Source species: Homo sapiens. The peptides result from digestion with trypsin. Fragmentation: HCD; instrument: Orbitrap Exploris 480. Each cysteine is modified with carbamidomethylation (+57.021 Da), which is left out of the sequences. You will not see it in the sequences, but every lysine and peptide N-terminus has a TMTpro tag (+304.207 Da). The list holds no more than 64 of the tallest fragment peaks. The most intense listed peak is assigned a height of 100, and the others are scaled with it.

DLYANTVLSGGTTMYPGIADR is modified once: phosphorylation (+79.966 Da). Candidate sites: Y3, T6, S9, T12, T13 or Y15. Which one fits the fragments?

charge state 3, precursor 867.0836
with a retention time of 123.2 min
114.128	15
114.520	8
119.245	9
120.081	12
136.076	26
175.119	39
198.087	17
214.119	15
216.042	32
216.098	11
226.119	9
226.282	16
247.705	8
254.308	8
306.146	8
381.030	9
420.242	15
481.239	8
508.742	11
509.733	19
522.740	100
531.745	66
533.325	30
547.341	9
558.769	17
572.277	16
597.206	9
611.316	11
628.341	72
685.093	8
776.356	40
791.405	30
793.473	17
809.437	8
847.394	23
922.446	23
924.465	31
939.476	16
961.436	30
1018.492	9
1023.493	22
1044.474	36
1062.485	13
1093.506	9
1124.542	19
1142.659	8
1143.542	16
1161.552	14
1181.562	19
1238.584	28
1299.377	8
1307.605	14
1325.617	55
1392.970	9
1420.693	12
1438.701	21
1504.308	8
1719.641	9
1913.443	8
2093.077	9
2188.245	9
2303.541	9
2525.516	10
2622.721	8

When tested against b3 at 776.356, b4 at 847.394 and b5 at 961.436, the placement at Y3 holds and the placement at T6 does not. The fragment evidence, b3 at 776.356, b5 at 961.436 and y13 at 1325.617, agrees with Y3 but not with S9. Localization to Y3 is in line with b3 at 776.356, b5 at 961.436 and y13 at 1325.617; localization to T12 is not. The modification is placed on Y3, which gives DLY[+79.9663]ANTVLSGGTTMYPGIADR.

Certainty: 0.99
Matched peaks:
175.119  y1 +R
628.341  y6
791.405  y7 +Y
922.446  y8 +M
1023.493  y9 +T
1124.542  y10 +T
1181.562  y11 +G
1238.584  y12 +G
1325.617  y13 +S
1438.701  y14 +L
420.242  b1 +D
533.325  b2 +L
776.356  b3 +Y[+79.9663]
847.394  b4 +A
961.436  b5 +N
1062.485  b6 +T
1161.552  b7 +V
611.316  y6-NH3
1307.605  y13-H2O
1420.693  y14-H2O
1044.474  b6-H2O
1143.542  b7-H2O
198.087  int(NT-H2O)
216.098  int(NT)
136.076  imm(Y)
216.042  imm(Y(ph))